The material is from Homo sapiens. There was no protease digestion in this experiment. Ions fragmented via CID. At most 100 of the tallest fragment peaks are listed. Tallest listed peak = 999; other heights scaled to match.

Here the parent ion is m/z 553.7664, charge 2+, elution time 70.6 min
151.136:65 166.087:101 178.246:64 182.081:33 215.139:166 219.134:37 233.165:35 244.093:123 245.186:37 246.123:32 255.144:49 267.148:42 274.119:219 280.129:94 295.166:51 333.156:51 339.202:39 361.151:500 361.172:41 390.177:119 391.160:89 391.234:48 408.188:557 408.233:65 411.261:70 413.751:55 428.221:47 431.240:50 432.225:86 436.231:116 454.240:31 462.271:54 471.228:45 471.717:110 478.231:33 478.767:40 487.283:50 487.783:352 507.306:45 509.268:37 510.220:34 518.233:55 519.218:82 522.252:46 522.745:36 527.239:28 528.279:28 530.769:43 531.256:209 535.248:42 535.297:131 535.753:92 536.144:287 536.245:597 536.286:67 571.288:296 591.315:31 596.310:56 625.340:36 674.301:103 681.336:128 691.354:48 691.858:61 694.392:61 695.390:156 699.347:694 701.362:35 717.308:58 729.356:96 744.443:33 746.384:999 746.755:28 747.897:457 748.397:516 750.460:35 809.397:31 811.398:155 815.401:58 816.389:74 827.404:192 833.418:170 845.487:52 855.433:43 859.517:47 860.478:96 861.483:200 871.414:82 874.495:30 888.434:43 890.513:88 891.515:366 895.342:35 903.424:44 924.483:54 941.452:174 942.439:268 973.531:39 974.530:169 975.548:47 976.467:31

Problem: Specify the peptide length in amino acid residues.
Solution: 9 residues.

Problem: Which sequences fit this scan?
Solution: SWSPLQQNF, probability 99%

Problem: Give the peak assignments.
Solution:
ion	m/z
y1 +F	166.09
y2 +N	280.13
y3 +Q	408.19
y4 +Q	536.25
y6 +PL	746.38
y7 +S	833.42
b2 +SW	274.12
b3 +S	361.15
b5 +PL	571.29
b6 +Q	699.35
b7 +Q	827.40
b8 +N	941.45
y3-H2O	390.18
y3-NH3	391.16
y4-H2O	518.23
y4-NH3	519.22
y6-NH3	729.36
y7-H2O	815.40
y7-NH3	816.39
b6-H2O	681.34
b7-H2O	809.40
a2	246.12
a3	333.16
PLQ internal	339.20

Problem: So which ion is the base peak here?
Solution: Identity of m/z 746.384: y6 - the last 6 residues (PLQQNF), charge 1+.

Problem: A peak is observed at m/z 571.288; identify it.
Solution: What appears at m/z 571.288 is b5, namely the first 5 residues (SWSPL), charge 1+.

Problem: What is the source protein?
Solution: Histone-lysine N-methyltransferase EZH1 (EZH1, Q92800), residues 113 to 121 (shared; other genes: 1).